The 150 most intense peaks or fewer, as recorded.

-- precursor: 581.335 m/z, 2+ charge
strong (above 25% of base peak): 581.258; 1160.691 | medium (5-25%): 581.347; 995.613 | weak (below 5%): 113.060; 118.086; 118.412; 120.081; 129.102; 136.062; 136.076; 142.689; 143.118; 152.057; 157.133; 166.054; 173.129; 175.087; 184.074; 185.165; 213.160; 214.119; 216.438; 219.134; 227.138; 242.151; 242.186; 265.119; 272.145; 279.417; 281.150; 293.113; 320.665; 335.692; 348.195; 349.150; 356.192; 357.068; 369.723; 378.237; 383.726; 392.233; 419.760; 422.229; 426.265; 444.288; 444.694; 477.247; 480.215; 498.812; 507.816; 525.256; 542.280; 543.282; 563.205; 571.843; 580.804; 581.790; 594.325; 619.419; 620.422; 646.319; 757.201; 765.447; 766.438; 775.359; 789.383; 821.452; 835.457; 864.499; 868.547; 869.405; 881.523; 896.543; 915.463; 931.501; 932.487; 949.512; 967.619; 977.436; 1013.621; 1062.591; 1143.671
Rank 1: VLQNLKGQYV
Conf.: probable
Other possibilities: none
Modifications: none; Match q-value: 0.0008; Order not shown by the fragments: N4-L5, K6-Q8
Assignments: 136.076 imm Y, 185.165 a2, 949.512 y8, 932.487 y8-17, 821.452 y7, 881.523 b8, 281.150 y2, 594.325 y5, 213.160 b2, 1062.591 y9, 864.499 b8-17, 118.086 y1

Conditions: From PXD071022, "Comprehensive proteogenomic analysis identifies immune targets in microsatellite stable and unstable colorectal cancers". Biological source: Homo sapiens. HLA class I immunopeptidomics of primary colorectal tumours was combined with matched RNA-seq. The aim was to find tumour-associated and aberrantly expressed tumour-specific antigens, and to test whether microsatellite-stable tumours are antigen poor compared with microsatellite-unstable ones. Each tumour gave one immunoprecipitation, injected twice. Sample details: material: primary tumor tissue (rectum); clinical group: rectum adenocarcinoma; extract: HLA class I peptides (W6/32 immunoprecipitation). Which protease was used? None; the peptides were measured undigested. Instrument used: Orbitrap Ascend.